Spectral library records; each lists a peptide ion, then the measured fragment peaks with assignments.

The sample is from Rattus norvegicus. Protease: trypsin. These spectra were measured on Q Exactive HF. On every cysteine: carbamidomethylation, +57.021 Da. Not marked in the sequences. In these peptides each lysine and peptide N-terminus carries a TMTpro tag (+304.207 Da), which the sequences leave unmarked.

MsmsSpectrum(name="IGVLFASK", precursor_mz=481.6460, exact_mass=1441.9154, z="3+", x=[120.081, 143.111, 145.118, 175.119, 191.118, 219.113, 230.170, 233.165, 305.215, 319.194, 323.225, 348.257, 390.304, 416.262, 418.299, 436.255, 451.320, 475.320, 508.341, 531.289, 538.352, 546.394, 548.337, 555.358, 574.389, 591.379, 609.389, 659.478, 664.366, 668.441, 687.473, 735.403, 739.479, 756.458, 770.417, 787.444, 788.444, 791.454, 792.457, 834.541], rel_int=[1.000, 0.032, 0.032, 0.048, 0.057, 0.033, 0.041, 0.031, 0.076, 0.045, 0.065, 0.104, 0.031, 0.108, 0.136, 0.041, 0.292, 0.298, 0.059, 0.059, 0.451, 0.131, 0.042, 0.067, 0.725, 0.045, 0.257, 0.045, 0.145, 0.030, 0.645, 0.076, 0.059, 0.084, 0.051, 0.136, 0.332, 0.130, 0.218, 0.053], annotation=["F immonium", "", "", "", "internal FA-CO", "internal FA", "", "", "tag ion", "", "", "", "a1", "", "b1", "", "y1", "b2", "", "", "y2", "a3", "", "", "b3", "y3-H2O", "y3", "a4", "", "", "b4", "", "", "y4", "", "", "", "", "", "b5"])
Assignment confidence: very high

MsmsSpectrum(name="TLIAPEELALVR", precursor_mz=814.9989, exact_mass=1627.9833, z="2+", x=[110.071, 120.081, 175.119, 230.170, 305.215, 348.257, 356.146, 406.262, 451.320, 519.346, 540.267, 571.393, 632.431, 700.436, 703.468, 806.386, 807.388, 892.478, 919.469, 920.472, 926.531, 927.534, 997.568, 998.571, 1033.555, 1058.606, 1110.653, 1171.691, 1224.740, 1242.728, 1325.788, 1397.821, 1400.833, 1451.837, 1454.847, 1468.857, 1472.870, 1497.856, 1611.981, 1629.994], rel_int=[0.023, 0.024, 0.077, 0.025, 0.030, 0.031, 0.046, 0.073, 0.022, 0.077, 0.021, 0.061, 0.102, 0.050, 0.169, 0.040, 0.078, 0.022, 0.023, 0.081, 0.051, 0.075, 0.055, 0.087, 0.041, 0.091, 0.091, 0.030, 0.103, 0.034, 0.045, 0.047, 0.029, 0.068, 0.076, 0.835, 0.558, 0.084, 0.027, 1.000], annotation=["", "", "y1", "", "tag ion", "", "internal PEE", "b1", "", "b2", "internal PEELA", "y5", "b3", "y6", "b4", "", "", "", "", "", "y8", "", "y9", "", "", "b7", "y10", "b8", "", "b9", "", "", "", "", "", "", "", "", "", ""])
Assignment confidence: very high

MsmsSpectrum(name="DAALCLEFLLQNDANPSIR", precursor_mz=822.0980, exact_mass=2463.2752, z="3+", x=[110.071, 120.081, 136.076, 175.119, 243.134, 305.215, 323.226, 348.257, 451.320, 472.288, 562.316, 657.369, 675.400, 744.422, 772.395, 801.421, 835.431, 857.507, 886.438, 900.491, 948.515, 997.472, 999.560, 1014.497, 1077.558, 1127.581, 1137.678, 1224.628, 1240.665, 1250.762, 1269.677, 1273.640, 1381.760, 1397.830, 1468.867, 1494.843, 1565.880, 1581.951, 1643.824, 1710.994], rel_int=[0.144, 0.761, 0.221, 0.249, 0.152, 0.160, 0.202, 0.371, 0.365, 0.419, 0.358, 0.275, 0.756, 0.547, 0.189, 0.233, 1.000, 0.230, 0.459, 0.352, 0.336, 0.192, 0.194, 0.536, 0.778, 0.441, 0.147, 0.298, 0.172, 0.350, 0.194, 0.181, 0.273, 0.386, 0.792, 0.260, 0.332, 0.377, 0.321, 0.350], annotation=["", "F immonium", "", "y1", "internal LE", "tag ion", "", "", "", "y4", "b3", "y6", "b4", "", "y7", "", "b5", "", "y8", "", "b6", "y9-NH3", "", "y9", "b7", "y10", "", "b8", "y11", "", "", "", "", "", "", "", "", "", "", ""])
Assignment confidence: very high

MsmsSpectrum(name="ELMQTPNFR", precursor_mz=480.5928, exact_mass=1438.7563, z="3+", x=[158.092, 159.092, 167.081, 175.119, 184.108, 185.092, 212.103, 213.087, 305.161, 305.214, 322.187, 359.171, 385.256, 402.177, 404.283, 406.262, 419.204, 433.253, 434.257, 436.230, 499.230, 516.256, 519.346, 533.283, 546.337, 547.341, 590.304, 620.357, 634.330, 650.386, 659.370, 678.381, 695.408, 727.351, 744.379, 745.362, 762.389, 806.439, 858.391, 875.419], rel_int=[0.029, 0.045, 0.032, 0.132, 0.039, 0.026, 0.099, 0.024, 0.037, 0.048, 0.054, 0.025, 0.060, 0.028, 0.035, 0.068, 0.057, 0.034, 0.748, 0.105, 0.027, 0.123, 0.129, 0.856, 0.043, 1.000, 0.095, 0.023, 0.272, 0.061, 0.028, 0.354, 0.037, 0.119, 0.138, 0.129, 0.236, 0.098, 0.030, 0.024], annotation=["y1-NH3", "", "", "y1", "internal PN-CO", "", "internal PN", "", "y2-NH3", "tag ion", "y2", "internal PNF", "", "", "", "a1", "y3-NH3", "", "b1", "y3", "", "y4-NH3", "a2", "y4", "", "b2", "", "", "y5", "a3", "", "b3", "", "", "y6-H2O", "y6-NH3", "y6", "b4", "", "y7-H2O"])
Assignment confidence: very high